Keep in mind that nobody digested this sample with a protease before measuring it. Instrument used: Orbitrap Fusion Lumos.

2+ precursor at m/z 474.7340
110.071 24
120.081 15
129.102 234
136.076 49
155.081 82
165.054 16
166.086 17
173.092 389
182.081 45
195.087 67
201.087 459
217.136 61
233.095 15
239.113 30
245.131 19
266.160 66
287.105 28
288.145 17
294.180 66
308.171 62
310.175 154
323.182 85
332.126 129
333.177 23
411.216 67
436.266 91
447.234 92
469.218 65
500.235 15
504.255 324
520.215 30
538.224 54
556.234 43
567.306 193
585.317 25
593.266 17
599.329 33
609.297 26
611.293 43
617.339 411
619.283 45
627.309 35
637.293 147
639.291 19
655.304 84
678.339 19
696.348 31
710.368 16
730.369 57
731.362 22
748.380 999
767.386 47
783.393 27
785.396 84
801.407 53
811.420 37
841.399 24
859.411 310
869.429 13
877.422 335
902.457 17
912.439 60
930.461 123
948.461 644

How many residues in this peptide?
It contains 8 residues.

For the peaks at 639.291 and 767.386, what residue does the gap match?
The two peaks differ by 128.095; this matches lysine (K), residue mass 128.095.

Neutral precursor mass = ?
The m/z less the proton mass (1.00728), all multiplied by 2, is 947.453 Da.

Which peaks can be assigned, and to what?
[(182.081, "y1"), (310.175, "y2"), (447.234, "y3"), (504.255, "y4"), (617.339, "y5"), (748.380, "y6"), (877.422, "y7"), (201.087, "b2"), (332.126, "b3"), (639.291, "b6"), (767.386, "b7"), (859.411, "y7-H2O"), (173.092, "a2"), (611.293, "a6"), (948.461, "p"), (195.087, "int(GH)"), (217.136, "int(ML-CO)"), (245.131, "int(ML)"), (266.160, "int(HK)"), (308.171, "int(LGH)"), (323.182, "int(GHK)"), (436.266, "int(LGHK)"), (110.071, "imm H"), (136.076, "imm Y")]

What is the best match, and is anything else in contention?
AEMLGHKY (99%)
Looks chimeric with: HTDTTVKF (2+, m/z 474.74): y1 166.086, b2 239.113, y2 294.180, b5 556.234, b6 655.304, y6 710.368, b7 783.393, y7 811.420